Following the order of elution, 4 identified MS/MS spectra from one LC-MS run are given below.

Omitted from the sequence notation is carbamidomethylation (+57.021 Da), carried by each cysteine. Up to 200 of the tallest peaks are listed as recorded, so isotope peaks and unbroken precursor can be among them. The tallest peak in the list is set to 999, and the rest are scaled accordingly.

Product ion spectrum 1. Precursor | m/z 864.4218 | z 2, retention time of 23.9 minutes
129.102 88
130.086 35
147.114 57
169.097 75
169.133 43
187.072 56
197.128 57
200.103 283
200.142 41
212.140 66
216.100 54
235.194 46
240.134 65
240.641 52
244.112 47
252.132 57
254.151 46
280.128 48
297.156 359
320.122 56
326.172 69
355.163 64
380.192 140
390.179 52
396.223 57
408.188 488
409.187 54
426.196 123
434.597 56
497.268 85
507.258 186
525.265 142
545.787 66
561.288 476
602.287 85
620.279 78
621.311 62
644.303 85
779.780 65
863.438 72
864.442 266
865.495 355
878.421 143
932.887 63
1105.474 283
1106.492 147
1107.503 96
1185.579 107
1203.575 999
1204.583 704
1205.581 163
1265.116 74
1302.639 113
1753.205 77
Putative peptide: EPAQVPVESETPETSK
Confidence: 0.90
Cleavages seen: 5 of 15
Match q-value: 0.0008
Precursor neutral mass: 1726.829 Da
Order not fixed by the main ion series: E1-Q4, P6-E8, S9-T11, P12-S15
Annotated peaks: 1203.575 [y11], 1204.583 [y11 iso1], 408.188 [b4-H2O], 561.288 [y5], 297.156 [int PAQ], 200.103 [int AQ], 507.258 [b5-H2O], 1205.581 [y11 iso2], 878.421 [y8], 525.265 [b5], 426.196 [b4], 1302.639 [y12], 1185.579 [y11-H2O], 129.102 [y1-H2O], 602.287 [y11++], 497.268 [a5], 169.097 [int PA], 326.172 [int PVE], 197.128 [int VP], 147.114 [y1], 396.223 [int PAQV], 280.128 [b3-H2O], 169.133 [int VP-CO], 130.086 [y1-NH3]

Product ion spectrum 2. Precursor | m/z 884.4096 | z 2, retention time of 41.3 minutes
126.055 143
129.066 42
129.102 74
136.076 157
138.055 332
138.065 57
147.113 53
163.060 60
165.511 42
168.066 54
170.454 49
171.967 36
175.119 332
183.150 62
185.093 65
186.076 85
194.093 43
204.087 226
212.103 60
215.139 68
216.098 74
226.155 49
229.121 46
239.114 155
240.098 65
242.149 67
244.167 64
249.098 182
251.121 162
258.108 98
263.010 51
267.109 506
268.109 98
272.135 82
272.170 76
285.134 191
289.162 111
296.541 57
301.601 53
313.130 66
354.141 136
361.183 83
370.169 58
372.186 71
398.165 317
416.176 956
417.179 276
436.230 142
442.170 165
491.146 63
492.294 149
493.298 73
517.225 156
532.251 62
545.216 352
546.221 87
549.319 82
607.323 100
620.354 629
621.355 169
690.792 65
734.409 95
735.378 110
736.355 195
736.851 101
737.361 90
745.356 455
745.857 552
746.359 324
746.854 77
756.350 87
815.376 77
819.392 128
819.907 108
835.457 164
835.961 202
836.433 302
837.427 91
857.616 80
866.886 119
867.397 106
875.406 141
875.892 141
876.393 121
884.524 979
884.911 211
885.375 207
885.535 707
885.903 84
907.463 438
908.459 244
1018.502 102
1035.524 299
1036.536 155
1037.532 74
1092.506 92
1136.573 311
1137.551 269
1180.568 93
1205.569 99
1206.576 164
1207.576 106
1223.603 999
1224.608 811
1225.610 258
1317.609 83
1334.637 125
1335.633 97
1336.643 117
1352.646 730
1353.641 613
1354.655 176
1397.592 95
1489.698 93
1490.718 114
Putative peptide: MFHESTQATDALFNR
Confidence: 0.99
Cleavages seen: 13 of 14
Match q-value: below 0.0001
Precursor neutral mass: 1766.805 Da
Order not fixed by the main ion series: M1-F2
Annotated peaks: 1223.603 [y11], 416.176 [b3], 1224.608 [y11 iso1], 1352.646 [y12], 620.354 [y5], 1353.641 [y12 iso1], 745.857 [y13++ iso1], 267.109 [int HE], 745.356 [y13++], 907.463 [y8], 545.216 [b4], 175.119 [y1], 746.359 [y13++ iso2], 398.165 [b3-H2O], 1136.573 [y10], 836.433 [y7], 1035.524 [y9], 417.179 [b3 iso1], 1225.610 [y11 iso2], 908.459 [y8 iso1], 736.355 [y13-H2O++], 285.134 [int FH], 249.098 [int HE-H2O], 1354.655 [y12 iso2], 621.355 [y5 iso1], 1206.576 [y11-NH3], 251.121 [a2], 517.225 [b9++], 239.114 [int HE-CO], 1036.536 [y9 iso1], 436.230 [y3], 875.892 [parent-NH3++], 875.406 [parent-H2O++], 354.141 [int HES], 819.392 [y7-NH3], 1334.637 [y12-H2O], 876.393 [parent-NH3++ iso1], 1336.643 [y12-H2O iso2], 289.162 [y2], 735.378 [y6], 1207.576 [y11-NH3 iso1], 1018.502 [y9-NH3], 736.851 [y13-H2O++ iso1], 1335.633 [y12-H2O iso1], 1489.698 [y13], 546.221 [b4 iso1], 272.135 [y2-NH3], 549.319 [y4], 746.854 [y13++ iso3], 1037.532 [y9 iso2]

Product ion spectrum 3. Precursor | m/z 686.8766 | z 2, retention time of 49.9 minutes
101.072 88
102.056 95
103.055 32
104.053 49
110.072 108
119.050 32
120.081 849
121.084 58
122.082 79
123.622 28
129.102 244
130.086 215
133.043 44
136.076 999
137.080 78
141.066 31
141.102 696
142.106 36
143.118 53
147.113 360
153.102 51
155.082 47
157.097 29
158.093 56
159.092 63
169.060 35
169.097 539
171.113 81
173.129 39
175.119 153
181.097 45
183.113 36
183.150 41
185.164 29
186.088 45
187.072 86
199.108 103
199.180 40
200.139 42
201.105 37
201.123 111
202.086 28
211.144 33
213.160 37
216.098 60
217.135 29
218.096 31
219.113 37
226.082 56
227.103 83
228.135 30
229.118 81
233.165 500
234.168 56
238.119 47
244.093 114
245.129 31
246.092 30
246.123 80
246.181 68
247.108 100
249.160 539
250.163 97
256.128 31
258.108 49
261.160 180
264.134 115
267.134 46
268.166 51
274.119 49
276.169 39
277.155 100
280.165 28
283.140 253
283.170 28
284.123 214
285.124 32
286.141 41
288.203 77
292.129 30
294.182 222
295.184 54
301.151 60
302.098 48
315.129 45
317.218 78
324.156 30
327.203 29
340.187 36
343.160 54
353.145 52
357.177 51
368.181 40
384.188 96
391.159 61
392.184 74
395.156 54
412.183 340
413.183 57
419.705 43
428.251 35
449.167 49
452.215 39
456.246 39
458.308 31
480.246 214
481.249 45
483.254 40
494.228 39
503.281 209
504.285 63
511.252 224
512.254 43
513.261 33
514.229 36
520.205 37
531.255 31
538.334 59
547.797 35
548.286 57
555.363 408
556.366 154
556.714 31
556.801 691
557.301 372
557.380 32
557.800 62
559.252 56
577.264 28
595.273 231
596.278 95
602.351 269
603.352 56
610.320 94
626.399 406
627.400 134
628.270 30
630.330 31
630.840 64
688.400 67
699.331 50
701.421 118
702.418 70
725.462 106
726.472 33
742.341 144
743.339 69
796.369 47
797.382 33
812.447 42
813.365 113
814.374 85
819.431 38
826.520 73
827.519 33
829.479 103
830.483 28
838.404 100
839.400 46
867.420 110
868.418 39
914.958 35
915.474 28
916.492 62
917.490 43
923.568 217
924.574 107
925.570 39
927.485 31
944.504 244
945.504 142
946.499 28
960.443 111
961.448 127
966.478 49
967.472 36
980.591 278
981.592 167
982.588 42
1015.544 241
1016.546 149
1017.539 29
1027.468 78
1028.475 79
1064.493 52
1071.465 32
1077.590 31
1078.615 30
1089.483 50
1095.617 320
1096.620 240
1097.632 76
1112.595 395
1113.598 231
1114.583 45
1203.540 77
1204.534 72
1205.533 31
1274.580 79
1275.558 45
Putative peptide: IFPADQVVGEAVK
Confidence: 0.99
Cleavages seen: 11 of 12
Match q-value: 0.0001
Precursor neutral mass: 1371.739 Da
Order not fixed by the main ion series: G9-E10
Annotated peaks: 120.081 [imm(F)], 556.801 [y11++], 233.165 [a2], 1112.595 [y11], 557.301 [y11++ iso1], 147.113 [y1], 412.183 [int PADQ], 602.351 [y6], 944.504 [y9], 129.102 [y1-H2O], 1015.544 [y10], 1113.598 [y11 iso1], 511.252 [int PADQV], 130.086 [y1-NH3], 284.123 [int PAD], 503.281 [y5], 261.160 [b2], 1016.546 [y10 iso1], 945.504 [y9 iso1], 701.421 [y7], 829.479 [y8], 102.056 [imm(E)], 610.320 [int PADQVV], 101.072 [imm(Q)], 317.218 [y3], 702.418 [y7 iso1], 246.181 [y2], 504.285 [y5 iso1], 557.800 [y11++ iso2], 121.084 [imm(F) iso1], 548.286 [y11-NH3++], 413.183 [int PADQ iso1], 234.168 [a2 iso1], 603.352 [y6 iso1], 343.160 [int DQV], 357.177 [int VGEA], 258.108 [int GEA], 315.129 [int ADQ], 512.254 [int PADQV iso1], 812.447 [y8-NH3], 286.141 [int VGE], 547.797 [y11-H2O++], 428.251 [y4-H2O], 285.124 [int PAD iso1], 630.330 [y12++], 327.203 [int QVV], 830.483 [y8 iso1], 946.499 [y9 iso2]

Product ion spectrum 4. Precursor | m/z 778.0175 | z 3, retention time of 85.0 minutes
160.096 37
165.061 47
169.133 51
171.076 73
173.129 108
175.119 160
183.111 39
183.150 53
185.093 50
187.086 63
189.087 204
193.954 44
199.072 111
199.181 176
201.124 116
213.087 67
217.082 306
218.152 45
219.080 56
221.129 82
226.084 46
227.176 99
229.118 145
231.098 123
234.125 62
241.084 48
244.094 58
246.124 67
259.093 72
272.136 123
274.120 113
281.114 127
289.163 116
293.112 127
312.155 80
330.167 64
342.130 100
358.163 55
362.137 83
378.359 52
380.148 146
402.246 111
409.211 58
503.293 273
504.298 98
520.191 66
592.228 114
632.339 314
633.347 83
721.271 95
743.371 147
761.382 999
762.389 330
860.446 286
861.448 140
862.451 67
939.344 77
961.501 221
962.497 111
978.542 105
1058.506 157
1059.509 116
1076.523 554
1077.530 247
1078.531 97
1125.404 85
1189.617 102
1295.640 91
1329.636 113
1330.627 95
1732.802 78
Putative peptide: SEYETEMSWLDTVEETINR
Confidence: 0.99
Cleavages seen: 12 of 18
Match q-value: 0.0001
Precursor neutral mass: 2331.031 Da
Order not fixed by the main ion series: S1-E2, E4-W9
Annotated peaks: 761.382 [y6], 1076.523 [y9], 762.389 [y6 iso1], 632.339 [y5], 217.082 [b2], 860.446 [y7], 503.293 [y4], 1077.530 [y9 iso1], 961.501 [y8], 189.087 [a2], 175.119 [y1], 1058.506 [y9-H2O], 743.371 [y6-H2O], 380.148 [b3], 229.118 [int LD], 861.448 [y7 iso1], 293.112 [int EY], 272.136 [y2-NH3], 231.098 [int ET], 1059.509 [y9-H2O iso1], 289.163 [y2], 201.124 [int TV], 592.228 [b5-H2O], 274.120 [int SW], 402.246 [y3], 199.072 [b2-H2O], 962.497 [y8 iso1], 173.129 [int TV-CO], 1189.617 [y10], 504.298 [y4 iso1], 1078.531 [y9 iso2], 721.271 [b6-H2O], 1125.404 [b9-H2O], 633.347 [y5 iso1], 362.137 [b3-H2O], 312.155 [int LDT-H2O], 939.344 [b8-H2O], 259.093 [int EE], 213.087 [int ET-H2O], 246.124 [int SW-CO], 862.451 [y7 iso2], 330.167 [int LDT], 219.080 [int MS], 358.163 [int VEE], 241.084 [int EE-H2O], 183.111 [int TV-H2O]

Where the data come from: Cleaved with trypsin. Fragmentation | HCD.